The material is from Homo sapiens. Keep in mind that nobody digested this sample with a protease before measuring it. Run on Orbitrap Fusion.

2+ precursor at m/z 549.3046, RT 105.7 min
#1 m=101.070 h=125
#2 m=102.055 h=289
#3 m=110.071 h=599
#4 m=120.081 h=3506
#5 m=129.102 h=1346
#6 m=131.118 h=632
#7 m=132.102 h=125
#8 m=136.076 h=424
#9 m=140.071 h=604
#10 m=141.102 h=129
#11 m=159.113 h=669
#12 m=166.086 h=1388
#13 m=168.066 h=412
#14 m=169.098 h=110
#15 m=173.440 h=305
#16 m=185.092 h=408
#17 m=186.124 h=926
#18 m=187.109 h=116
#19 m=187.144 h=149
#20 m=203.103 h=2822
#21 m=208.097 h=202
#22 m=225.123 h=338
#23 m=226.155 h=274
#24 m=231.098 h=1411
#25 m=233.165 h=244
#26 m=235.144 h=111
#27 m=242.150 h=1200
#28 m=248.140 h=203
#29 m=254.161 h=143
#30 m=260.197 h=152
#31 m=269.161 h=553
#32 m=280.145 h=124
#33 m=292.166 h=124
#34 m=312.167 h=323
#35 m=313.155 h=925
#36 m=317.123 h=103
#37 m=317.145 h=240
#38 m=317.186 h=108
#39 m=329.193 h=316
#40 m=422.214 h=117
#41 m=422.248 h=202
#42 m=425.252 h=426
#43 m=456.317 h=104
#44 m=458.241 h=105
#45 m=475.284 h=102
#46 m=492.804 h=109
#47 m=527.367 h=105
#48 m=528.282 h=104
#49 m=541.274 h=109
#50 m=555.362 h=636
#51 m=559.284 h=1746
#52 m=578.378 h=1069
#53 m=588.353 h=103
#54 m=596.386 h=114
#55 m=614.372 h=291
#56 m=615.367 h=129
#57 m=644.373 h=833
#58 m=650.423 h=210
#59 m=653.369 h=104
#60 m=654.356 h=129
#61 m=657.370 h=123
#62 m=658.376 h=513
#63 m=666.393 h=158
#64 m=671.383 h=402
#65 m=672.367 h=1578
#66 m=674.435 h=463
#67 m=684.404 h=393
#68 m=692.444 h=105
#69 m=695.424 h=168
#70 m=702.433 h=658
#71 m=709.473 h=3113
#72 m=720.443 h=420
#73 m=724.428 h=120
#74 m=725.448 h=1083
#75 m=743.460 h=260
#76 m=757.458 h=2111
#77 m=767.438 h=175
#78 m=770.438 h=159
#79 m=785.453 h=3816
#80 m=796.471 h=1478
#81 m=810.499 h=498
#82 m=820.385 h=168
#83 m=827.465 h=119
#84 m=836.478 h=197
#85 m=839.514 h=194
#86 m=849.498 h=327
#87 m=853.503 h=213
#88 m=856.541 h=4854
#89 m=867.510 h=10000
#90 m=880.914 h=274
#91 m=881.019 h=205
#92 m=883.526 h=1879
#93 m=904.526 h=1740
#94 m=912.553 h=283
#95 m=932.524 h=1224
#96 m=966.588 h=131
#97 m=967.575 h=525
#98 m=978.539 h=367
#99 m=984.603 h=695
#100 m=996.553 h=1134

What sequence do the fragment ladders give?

Given a precursor m/z of 549.3046 and a charge of 2+, the neutral mass equals 1096.595 Da.

The y ions, taken from the C-terminus, build up from water plus a proton (19.018):
y1 166.086: +147.068 = F
y2 313.155: +147.069 = F
y(n) 695.424: +382.269 = a stretch that the mass alone does not identify
y(n) 796.471: +101.047 = T
y(n) 867.510: +71.039 = A
y(n) 996.553: +129.043 = E
Step from the last y ion to MH+: 101.05 = T

Take a proton (1.007) as the start and read the b series from the N-terminus:
b2 231.098: +230.091 = perhaps E + T, or M + V (order unknown)
b(n) 559.284: +328.186 = a stretch that the mass alone does not identify
b(n) 672.367: +113.083 = L/I
b(n) 785.453: +113.086 = L/I
b(n) 932.524: +147.071 = F
From the final b ion to the whole peptide (MH+ minus water): 147.07 = F

Given the precursor mass, the b ion at 559.284 and the y ion at 695.424 break bonds that are 156.10 apart: R

Assigned peptide TEATRILFF, theoretical mass 1096.592 Da. The masses do not tell L from I, so that choice is not read from the ladders.

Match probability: 0.99
Fragment matches: 102.055 immonium E, 120.081 immonium F, 166.086 y1, 203.103 a2, 231.098 b2, 280.145 b5^2, 313.155 y2, 329.193 internal ATR, 425.252 y7-18^2, 541.274 b5-18, 559.284 b5, 644.373 a6, 654.356 b6-18, 672.367 b6, 695.424 y5, 757.458 a7, 767.438 b7-18, 785.453 b7, 796.471 y6, 849.498 y7-18, 867.510 y7, 904.526 a8, 932.524 b8, 978.539 y8-18, 996.553 y8